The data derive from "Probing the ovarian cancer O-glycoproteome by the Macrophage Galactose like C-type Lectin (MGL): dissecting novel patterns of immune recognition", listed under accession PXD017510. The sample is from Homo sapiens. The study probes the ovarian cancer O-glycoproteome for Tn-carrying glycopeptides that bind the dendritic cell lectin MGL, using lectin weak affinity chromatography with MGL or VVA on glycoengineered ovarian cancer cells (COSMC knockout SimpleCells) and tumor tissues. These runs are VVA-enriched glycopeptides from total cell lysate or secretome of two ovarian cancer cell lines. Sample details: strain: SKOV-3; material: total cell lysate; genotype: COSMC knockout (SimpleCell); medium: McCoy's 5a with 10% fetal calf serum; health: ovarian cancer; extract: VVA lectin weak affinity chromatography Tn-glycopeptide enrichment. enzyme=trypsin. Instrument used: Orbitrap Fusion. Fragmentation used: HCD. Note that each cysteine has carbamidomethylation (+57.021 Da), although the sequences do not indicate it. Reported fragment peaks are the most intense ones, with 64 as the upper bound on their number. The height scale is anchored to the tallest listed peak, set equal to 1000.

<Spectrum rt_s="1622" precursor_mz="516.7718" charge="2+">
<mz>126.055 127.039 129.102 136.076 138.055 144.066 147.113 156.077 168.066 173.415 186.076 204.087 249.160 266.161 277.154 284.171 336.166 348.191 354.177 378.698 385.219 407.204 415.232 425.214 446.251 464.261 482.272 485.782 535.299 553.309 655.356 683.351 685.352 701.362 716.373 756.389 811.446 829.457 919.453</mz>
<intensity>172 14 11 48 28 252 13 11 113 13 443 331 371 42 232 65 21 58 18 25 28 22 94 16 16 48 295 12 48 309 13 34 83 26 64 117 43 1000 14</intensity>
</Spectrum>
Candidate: not identified